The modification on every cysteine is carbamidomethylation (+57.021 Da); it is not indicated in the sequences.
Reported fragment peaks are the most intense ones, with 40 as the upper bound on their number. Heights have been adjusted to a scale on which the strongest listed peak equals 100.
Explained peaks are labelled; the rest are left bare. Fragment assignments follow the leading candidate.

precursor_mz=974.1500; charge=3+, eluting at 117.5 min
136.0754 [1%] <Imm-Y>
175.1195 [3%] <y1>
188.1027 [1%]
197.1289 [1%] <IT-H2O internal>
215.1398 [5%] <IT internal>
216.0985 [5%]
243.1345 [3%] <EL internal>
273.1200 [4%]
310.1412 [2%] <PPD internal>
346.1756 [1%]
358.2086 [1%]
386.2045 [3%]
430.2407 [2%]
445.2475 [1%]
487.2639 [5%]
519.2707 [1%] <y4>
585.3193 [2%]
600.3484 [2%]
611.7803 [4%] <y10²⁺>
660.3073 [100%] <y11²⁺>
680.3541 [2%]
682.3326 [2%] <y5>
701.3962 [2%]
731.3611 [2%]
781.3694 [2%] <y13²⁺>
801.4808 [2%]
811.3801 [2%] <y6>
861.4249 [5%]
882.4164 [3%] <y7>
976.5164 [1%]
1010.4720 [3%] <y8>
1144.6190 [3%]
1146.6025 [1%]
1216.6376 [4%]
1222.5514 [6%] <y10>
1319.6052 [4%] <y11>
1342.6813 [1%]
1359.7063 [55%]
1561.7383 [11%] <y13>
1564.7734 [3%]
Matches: {"KN(+0.98)FITAEELRRELPPDQAEYCIAR": 0.70, "KNFITAEELRRELPPDQAEYCIAR isolated at M+1": 0.20}
Deamidation and a 13C precursor both add about 1 Da.
Protein match: Alpha-actinin-4 (ACTN4, O43707)
Residues: 859-882
Taxon: Homo sapiens
Precursor neutral mass: 2919.428 Da

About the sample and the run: Source organism: Homo sapiens. Conditions of this sample: material: cells; extract: HLA class I bound peptides (immunoprecipitation); fraction: SCX fraction 1. Fragmentation method: HCD.